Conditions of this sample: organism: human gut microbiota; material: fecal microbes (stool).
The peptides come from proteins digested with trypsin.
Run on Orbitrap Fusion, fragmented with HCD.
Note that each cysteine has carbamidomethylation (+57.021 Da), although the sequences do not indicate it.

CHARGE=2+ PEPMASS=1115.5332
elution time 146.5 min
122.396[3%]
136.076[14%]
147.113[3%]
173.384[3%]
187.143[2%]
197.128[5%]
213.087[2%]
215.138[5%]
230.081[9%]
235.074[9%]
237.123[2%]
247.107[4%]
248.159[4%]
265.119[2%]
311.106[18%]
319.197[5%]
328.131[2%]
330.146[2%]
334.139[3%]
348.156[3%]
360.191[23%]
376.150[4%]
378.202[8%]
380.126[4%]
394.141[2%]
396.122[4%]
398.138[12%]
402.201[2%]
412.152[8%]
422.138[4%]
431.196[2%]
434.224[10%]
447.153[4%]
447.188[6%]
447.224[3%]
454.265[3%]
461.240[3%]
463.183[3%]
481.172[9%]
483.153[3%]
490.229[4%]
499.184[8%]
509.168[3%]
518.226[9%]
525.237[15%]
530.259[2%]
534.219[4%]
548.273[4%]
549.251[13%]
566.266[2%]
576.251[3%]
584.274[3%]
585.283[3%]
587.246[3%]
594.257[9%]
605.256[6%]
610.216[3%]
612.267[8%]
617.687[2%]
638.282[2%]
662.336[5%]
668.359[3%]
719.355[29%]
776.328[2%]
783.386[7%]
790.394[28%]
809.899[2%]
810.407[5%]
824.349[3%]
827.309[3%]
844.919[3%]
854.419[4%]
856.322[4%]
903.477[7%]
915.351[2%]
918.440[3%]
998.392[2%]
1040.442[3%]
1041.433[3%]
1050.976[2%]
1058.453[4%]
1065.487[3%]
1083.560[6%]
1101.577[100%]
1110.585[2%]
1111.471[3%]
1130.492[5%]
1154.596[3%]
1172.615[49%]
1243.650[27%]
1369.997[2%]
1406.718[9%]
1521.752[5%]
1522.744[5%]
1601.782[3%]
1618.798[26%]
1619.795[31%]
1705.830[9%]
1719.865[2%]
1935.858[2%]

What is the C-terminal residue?
Lysine, K.

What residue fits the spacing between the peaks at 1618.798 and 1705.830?
Difference 87.032, in line with serine (S) (residue mass 87.032).

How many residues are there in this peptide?
Residue count: 21.

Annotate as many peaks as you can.
147.11 y1, 248.16 y2, 319.20 y3, 434.22 y4, 549.25 y5, 662.34 y6, 719.36 y7, 790.39 y8, 903.48 y9, 1101.58 y11, 1172.62 y12, 1243.65 y13, 1406.72 y14, 1521.75 y15, 1618.80 y16, 809.90 y16 2+, 1705.83 y17, 215.14 b2, 378.20 b3, 525.24 b4, 612.27 b5, 824.35 b7, 1058.45 b9, 1083.56 y11-H2O, 1154.60 y12-H2O, 197.13 b2-H2O, 360.19 b3-H2O, 461.24 b4-CH4SO, 548.27 b5-CH4SO, 594.26 b5-H2O, 1040.44 b9-H2O, 1065.49 b10-CH4SO, 1111.47 b10-H2O, 187.14 a2, 584.27 a5, 213.09 int(PD), 235.07 int(M(ox)S), 237.12 int(TY-CO), 247.11 int(TY-H2O), 265.12 int(TY), 311.11 int(YM(ox)), 376.15 int(PDY), 380.13 int(YM(ox)S-H2O), 394.14 int(TYM(ox)-H2O), 398.14 int(YM(ox)S), 412.15 int(TYM(ox)), 447.15 int(M(ox)SPD), 447.19 int(PDYA), 463.18 int(SPDY), 499.18 int(TYM(ox)S), 518.23 int(PDYAA), 136.08 imm. Y, 1522.74 y15 iso1, 1619.80 y16 iso1

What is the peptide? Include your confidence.
1. ITYM(ox)SPDYAAPTLAGLDDATK (very strong, 99%)